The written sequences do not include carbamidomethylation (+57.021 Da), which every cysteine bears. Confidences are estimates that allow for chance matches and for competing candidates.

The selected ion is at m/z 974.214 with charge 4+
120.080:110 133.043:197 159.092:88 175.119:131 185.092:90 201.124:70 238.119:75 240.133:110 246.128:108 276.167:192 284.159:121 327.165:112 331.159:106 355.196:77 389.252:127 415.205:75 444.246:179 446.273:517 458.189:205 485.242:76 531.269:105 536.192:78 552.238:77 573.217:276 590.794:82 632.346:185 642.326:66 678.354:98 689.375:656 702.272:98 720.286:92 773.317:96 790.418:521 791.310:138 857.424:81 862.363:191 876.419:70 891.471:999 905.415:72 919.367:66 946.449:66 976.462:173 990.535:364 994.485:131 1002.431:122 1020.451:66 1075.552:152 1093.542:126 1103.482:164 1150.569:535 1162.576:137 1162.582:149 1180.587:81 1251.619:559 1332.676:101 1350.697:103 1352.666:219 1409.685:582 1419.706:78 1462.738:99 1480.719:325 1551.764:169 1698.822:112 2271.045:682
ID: LSTAASFSQTVSAVCLPSASDDFAAGTTCVTTGWGLTR (firm)
Chemical formula: C166H261N45O59S2; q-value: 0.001; Observed mass: 3892.827 Da; Residues whose order the peaks leave open: L1-S2, T3-A5, S6-F7, S8-T10, C15-L16, P17-D22
What each peak is: 120.080 imm F, 133.043 imm C(cam), 159.092 imm W, 175.119 y1, 185.092 internal-PS, 201.124 b2, 276.167 y2, 284.159 b3-H2O, 331.159 internal-STAA, 355.196 b4-H2O, 389.252 y3, 444.246 b5, 446.273 y4, 458.189 internal-PSASD, 573.217 internal-PSASDD, 632.346 y5, 678.354 b7, 689.375 y6, 790.418 y7, 876.419 b9-NH3, 891.471 y8, 976.462 b10-H2O, 990.535 y9, 994.485 b10, 1075.552 b11-H2O, 1093.542 b11, 1150.569 y10, 1162.576 b12-H2O, 1180.587 b12, 1251.619 b13, 1332.676 b14-H2O, 1350.697 b14, 1352.666 y12, 1409.685 y13, 1480.719 y14, 1551.764 y15, 1698.822 y16, 2271.045 y22

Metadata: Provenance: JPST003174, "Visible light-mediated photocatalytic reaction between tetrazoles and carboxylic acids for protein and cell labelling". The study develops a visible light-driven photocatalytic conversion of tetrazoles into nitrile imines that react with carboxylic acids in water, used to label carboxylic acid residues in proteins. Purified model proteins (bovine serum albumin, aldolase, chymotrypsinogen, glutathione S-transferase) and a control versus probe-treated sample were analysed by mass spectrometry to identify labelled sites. Proteolysis was carried out with trypsin. Method used for fragmentation: HCD.